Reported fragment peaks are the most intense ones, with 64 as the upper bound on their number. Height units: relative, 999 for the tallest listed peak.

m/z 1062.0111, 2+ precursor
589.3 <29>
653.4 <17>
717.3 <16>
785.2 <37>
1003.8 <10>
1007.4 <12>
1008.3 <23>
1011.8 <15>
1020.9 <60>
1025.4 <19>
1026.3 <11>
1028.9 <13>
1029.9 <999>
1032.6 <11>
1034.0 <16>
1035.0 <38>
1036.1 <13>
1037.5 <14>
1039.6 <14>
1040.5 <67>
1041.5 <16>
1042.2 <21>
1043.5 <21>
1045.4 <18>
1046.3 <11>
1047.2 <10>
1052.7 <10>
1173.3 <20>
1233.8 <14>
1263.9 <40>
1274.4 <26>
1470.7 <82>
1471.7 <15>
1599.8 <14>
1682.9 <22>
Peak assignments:
y7	785.2
y9 +QE	1042.2
y10 +M	1173.3
y11 +T	1274.4
y13 +PV	1470.7
y13 13C	1471.7
Best candidate: [TMT6plex]-FM[Oxidation]EPVTMQESGTFAFR - 90%
Modified residues: a TMT 6/10/11-plex tag on the N-terminus and oxidation on M2
Theoretical neutral mass: 2122.0066 Da
Intensity explained: 11%
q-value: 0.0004
Source protein: Plexin-B2 (PLXNB2, O15031)
Residues: 709-724

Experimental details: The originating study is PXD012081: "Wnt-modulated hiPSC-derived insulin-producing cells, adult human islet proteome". The sample analysed here came from Homo sapiens. Conditions of this sample: run type: fraction series; material: hiPSC-derived pancreatic endocrine cells and adult pancreatic islets (mixed in TMT pool); extract: basic pH reversed-phase peptide fraction. The protease here was trypsin. Instrument and fragmentation method: Orbitrap Fusion, CID. Fragment m/z values are accurate only to about 0.5.